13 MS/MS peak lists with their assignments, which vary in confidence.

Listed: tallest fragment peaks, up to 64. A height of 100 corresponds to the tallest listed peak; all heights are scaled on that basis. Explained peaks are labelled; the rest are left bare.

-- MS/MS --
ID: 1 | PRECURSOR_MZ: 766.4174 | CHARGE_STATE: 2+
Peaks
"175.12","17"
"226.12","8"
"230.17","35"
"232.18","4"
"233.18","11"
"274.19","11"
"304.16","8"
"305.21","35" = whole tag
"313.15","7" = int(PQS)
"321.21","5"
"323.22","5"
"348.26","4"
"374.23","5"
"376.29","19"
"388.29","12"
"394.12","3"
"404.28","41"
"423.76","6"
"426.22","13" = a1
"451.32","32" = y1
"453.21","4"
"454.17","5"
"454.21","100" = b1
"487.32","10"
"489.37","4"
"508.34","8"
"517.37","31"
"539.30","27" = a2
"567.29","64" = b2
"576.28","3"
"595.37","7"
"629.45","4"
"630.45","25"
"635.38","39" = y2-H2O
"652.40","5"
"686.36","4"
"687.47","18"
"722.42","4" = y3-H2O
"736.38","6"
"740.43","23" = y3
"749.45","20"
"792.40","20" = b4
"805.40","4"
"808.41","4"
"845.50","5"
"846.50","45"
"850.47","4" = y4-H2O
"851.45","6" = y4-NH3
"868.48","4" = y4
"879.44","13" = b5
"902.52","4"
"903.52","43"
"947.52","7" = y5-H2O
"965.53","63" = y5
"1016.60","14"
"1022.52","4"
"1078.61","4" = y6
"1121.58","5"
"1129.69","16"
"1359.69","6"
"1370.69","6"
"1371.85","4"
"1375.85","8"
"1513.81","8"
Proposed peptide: [+304.2071]-C[+45.9877]IPQSW[+15.9949]K[+304.2071]
Match probability: 40%

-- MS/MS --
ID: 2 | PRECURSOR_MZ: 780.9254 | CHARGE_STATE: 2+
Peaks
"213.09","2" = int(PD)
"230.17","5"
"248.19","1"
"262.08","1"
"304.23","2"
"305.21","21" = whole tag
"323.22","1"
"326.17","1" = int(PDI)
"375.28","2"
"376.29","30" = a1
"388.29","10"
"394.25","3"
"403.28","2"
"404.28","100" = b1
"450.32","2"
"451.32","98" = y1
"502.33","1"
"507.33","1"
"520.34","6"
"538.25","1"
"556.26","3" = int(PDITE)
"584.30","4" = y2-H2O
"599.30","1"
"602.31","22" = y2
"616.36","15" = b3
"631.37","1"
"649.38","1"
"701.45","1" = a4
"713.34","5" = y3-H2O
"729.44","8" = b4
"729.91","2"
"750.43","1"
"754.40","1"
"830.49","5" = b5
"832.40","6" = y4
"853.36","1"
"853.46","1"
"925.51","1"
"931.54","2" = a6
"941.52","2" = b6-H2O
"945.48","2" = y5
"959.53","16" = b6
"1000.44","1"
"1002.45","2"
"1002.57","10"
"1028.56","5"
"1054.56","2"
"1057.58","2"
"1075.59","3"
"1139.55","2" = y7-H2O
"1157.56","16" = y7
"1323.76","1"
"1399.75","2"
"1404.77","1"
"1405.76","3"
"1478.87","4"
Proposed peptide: [+304.2071]-VPDITEC[+47.9847]K[+304.2071]
Match probability: 40%

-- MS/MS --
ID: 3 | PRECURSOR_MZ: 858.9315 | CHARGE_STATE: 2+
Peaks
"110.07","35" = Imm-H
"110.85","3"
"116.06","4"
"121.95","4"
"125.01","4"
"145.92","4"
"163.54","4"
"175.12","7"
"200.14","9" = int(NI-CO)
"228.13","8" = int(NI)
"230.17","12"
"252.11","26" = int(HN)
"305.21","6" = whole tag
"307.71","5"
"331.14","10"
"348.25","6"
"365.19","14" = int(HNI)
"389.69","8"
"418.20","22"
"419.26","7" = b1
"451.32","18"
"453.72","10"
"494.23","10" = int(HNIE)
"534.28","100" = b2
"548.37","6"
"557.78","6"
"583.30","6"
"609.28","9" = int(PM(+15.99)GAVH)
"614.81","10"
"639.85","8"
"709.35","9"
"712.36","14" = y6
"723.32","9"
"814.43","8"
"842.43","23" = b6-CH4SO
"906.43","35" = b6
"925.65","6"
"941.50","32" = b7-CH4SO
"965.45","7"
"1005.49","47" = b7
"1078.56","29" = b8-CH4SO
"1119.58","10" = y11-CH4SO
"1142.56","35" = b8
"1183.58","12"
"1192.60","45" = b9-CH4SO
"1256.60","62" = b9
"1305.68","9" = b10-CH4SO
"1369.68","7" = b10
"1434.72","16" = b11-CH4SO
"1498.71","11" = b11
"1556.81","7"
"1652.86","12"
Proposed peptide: (+304.21)-NDPM(+15.99)GAVHNIESL
Match probability: 90%
Runners-up: (+304.21)-NDP(+15.99)MGAVHNIESL (confidence 10%)

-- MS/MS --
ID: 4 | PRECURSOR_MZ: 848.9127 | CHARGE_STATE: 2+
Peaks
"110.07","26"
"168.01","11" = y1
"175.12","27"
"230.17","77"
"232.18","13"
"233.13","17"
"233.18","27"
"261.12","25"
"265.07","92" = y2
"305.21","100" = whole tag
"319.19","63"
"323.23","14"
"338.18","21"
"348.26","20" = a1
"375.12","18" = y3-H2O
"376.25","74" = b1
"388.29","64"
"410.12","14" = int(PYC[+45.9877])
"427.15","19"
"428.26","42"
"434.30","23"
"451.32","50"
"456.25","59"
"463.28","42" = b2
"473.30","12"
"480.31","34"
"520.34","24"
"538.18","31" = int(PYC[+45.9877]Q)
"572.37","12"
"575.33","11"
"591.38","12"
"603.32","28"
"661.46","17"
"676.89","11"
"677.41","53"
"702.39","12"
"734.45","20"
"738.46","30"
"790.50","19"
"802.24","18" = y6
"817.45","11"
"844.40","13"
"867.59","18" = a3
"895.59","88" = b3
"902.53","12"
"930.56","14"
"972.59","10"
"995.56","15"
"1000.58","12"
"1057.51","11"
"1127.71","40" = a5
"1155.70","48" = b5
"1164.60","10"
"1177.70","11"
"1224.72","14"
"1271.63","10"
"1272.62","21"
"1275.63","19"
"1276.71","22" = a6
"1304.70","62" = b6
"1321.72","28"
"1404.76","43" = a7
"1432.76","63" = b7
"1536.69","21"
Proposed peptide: [+304.2071]-ASK[+304.2071]PYC[+45.9877]QPC[+45.9877]
Match probability: 85%

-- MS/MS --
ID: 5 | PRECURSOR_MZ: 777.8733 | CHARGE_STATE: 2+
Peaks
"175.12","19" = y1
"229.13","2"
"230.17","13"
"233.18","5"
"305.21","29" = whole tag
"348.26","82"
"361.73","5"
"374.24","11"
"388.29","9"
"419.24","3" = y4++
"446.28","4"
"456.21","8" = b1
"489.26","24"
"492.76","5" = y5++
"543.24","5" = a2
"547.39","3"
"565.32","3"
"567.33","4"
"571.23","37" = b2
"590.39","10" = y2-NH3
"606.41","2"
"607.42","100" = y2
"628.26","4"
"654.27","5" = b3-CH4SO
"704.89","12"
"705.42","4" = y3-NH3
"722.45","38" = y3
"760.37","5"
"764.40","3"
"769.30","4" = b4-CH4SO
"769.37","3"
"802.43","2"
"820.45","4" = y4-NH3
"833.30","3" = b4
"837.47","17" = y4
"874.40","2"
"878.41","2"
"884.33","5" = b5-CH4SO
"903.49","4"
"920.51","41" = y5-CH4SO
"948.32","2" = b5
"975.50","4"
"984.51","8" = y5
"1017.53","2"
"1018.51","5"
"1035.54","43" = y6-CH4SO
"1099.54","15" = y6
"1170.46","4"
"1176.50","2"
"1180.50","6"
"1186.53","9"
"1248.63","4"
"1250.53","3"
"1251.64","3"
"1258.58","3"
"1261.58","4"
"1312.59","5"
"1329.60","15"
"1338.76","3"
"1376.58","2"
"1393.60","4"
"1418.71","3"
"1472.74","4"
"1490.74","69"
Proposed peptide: [+304.2071]-C[+47.9847]DM[+15.9949]DDK[+304.2071]R
Match probability: 40%

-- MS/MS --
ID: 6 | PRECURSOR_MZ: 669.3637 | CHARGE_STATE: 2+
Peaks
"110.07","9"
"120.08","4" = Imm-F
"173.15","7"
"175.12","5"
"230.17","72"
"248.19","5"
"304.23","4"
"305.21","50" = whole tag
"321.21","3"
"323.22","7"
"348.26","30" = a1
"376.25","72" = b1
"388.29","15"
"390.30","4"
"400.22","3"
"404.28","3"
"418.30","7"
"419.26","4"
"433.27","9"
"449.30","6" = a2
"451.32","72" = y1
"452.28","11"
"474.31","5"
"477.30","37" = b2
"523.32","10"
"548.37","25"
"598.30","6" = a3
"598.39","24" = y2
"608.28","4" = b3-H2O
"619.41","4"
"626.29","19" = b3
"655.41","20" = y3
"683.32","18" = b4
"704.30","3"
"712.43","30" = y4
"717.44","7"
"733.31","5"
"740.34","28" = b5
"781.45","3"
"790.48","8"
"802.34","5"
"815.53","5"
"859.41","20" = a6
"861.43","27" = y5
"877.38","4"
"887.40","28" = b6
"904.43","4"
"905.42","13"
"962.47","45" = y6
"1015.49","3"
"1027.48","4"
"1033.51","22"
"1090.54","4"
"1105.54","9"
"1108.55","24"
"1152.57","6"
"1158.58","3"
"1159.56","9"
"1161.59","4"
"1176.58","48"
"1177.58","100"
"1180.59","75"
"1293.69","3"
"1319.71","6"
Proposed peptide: [+304.2071]-ATC[+45.9877]GGFK[+304.2071]
Match probability: 90%

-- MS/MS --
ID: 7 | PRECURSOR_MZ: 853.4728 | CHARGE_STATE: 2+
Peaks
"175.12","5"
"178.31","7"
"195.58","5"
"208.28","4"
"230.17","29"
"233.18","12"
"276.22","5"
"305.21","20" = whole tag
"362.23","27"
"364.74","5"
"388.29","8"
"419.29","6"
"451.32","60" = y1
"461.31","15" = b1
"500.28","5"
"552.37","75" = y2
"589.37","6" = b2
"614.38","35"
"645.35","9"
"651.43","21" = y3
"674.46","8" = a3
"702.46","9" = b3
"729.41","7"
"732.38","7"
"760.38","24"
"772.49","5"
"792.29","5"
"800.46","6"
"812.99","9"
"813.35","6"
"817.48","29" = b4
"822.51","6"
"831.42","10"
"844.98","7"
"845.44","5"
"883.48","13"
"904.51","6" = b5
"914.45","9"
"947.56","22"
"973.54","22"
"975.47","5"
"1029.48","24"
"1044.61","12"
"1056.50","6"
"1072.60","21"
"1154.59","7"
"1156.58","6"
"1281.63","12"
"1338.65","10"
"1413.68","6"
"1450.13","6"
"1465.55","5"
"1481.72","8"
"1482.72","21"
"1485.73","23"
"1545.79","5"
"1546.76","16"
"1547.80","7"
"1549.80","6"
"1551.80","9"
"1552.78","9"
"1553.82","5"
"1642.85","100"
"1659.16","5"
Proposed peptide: [+304.2071]-RQLDSC[+45.9877]VTK[+304.2071] picked at isotope +2
Match probability: 85%

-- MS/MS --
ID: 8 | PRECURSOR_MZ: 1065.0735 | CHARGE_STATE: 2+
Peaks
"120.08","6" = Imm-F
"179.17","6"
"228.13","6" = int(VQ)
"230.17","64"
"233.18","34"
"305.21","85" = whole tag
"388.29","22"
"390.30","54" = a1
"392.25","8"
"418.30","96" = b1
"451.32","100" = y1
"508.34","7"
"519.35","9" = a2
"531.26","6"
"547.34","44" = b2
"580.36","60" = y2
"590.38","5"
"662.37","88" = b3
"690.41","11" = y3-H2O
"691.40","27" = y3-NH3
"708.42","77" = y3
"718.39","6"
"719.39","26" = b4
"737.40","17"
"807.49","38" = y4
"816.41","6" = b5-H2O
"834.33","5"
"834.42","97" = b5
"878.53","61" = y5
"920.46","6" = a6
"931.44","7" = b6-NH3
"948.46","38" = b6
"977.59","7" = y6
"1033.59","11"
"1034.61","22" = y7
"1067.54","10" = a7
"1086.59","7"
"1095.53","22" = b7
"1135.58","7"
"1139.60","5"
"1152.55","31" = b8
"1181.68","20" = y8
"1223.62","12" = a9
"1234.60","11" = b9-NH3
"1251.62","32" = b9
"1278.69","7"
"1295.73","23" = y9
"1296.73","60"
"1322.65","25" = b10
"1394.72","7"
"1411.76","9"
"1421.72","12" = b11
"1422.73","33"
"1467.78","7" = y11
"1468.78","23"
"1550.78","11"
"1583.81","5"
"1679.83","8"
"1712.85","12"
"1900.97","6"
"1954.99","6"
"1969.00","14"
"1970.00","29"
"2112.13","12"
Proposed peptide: (+304.21)-IEDGN(+0.98)NFGVAVQEK(+304.21)
Match probability: 99%

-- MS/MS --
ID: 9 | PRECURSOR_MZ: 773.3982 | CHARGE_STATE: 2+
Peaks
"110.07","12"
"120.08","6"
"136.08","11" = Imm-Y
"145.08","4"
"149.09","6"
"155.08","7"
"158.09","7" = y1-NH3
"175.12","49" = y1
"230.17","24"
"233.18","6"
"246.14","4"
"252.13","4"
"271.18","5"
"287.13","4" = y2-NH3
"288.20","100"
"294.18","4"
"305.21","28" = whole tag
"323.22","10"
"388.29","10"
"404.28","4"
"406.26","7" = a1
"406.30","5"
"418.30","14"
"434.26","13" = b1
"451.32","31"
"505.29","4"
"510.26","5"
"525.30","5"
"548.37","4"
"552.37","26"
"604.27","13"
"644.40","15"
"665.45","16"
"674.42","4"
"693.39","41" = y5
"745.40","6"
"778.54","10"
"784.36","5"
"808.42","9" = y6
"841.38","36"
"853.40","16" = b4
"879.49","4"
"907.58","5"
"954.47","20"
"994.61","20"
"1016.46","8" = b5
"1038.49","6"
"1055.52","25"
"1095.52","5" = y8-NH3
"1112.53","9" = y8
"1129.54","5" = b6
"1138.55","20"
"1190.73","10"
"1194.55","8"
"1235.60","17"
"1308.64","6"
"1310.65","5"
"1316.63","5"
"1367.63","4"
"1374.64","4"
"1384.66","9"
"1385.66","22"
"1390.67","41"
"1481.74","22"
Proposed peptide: (+304.21)-ENW(+3.99)DYLLER
Match probability: 85%

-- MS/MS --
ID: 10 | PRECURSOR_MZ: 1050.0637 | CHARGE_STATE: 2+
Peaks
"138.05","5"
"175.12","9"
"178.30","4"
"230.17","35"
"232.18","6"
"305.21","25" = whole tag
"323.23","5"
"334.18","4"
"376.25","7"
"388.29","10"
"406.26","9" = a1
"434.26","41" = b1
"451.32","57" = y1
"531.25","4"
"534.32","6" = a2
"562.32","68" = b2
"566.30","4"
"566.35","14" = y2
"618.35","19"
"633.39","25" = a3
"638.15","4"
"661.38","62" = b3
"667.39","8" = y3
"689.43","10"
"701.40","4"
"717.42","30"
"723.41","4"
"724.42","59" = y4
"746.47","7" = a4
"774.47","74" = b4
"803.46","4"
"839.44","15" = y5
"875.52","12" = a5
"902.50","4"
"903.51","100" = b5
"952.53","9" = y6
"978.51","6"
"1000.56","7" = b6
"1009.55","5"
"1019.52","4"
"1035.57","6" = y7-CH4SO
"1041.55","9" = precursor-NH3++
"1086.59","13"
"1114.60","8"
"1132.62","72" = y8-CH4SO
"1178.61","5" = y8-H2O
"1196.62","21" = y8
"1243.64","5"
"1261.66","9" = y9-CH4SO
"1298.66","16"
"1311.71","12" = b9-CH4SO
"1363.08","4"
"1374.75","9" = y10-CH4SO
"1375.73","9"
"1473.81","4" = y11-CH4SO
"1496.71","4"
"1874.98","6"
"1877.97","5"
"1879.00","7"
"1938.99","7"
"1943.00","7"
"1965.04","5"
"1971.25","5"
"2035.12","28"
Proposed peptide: (+304.21)-EQVLEPM(+15.99)LN(+0.98)GTDK(+304.21)
Match probability: 95%

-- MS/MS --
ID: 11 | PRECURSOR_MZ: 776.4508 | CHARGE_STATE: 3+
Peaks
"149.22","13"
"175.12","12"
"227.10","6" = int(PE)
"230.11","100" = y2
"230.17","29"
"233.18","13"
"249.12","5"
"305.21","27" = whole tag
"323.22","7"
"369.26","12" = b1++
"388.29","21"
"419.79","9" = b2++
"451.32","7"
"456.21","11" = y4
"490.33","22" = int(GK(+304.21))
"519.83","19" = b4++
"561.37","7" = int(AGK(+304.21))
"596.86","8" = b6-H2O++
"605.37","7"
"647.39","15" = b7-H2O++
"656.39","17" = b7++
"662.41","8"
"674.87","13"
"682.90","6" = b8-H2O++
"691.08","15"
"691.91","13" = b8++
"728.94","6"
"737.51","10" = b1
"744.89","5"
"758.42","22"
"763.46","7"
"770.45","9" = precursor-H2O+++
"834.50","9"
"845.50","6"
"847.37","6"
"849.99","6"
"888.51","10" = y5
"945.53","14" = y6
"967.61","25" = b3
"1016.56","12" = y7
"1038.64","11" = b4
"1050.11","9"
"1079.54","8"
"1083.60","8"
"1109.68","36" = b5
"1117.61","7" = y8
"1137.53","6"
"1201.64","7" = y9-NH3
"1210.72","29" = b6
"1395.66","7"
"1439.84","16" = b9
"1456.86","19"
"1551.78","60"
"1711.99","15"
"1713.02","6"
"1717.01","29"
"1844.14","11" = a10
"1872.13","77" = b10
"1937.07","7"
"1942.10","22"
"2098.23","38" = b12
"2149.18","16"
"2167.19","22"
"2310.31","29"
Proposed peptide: (+304.21)-K(+304.21)TEAATTAGK(+304.21)PEPN
Match probability: 99%

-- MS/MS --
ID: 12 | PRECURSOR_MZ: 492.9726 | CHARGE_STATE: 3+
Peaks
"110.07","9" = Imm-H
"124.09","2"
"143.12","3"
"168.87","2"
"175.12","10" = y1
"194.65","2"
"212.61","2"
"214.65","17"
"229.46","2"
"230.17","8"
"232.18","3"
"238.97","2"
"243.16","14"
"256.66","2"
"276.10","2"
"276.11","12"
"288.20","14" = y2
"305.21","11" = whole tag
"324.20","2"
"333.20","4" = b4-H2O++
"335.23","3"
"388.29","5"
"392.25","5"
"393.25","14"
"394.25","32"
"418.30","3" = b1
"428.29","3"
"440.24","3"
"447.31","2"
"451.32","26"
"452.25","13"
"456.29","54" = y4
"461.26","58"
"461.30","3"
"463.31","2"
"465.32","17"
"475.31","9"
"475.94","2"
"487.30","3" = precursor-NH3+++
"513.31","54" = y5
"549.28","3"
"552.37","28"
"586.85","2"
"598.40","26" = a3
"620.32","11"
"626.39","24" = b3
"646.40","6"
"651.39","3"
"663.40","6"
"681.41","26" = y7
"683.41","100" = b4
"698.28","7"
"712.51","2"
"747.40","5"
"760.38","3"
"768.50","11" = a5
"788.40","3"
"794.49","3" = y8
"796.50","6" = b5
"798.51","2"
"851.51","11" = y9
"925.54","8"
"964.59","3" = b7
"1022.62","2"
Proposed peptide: (+304.21)-LAHGLPAGAPLR
Match probability: 95%

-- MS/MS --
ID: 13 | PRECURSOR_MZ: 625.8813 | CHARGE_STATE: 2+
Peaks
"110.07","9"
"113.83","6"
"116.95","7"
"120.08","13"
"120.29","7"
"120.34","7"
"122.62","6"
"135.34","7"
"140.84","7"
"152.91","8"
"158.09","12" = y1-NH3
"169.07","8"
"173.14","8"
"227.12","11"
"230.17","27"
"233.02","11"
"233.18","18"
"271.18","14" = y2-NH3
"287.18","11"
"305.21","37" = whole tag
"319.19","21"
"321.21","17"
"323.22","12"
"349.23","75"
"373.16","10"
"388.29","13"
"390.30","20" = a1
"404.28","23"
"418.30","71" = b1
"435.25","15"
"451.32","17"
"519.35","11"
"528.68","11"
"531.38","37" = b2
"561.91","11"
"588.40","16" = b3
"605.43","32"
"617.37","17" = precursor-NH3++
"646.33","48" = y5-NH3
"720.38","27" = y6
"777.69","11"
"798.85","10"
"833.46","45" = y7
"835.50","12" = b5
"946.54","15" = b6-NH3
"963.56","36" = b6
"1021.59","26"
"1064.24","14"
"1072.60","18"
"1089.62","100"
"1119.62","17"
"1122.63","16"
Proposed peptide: (+304.21)-LIGW(+3.99)GQIR
Match probability: 90%

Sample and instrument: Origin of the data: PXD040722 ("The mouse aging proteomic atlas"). Sample organism: Mus musculus. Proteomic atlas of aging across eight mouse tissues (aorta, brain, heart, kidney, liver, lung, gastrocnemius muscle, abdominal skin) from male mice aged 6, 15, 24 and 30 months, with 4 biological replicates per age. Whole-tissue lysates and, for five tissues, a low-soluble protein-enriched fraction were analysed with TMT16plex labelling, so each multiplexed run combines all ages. The digesting enzyme was trypsin. Instrument = Orbitrap Fusion Lumos.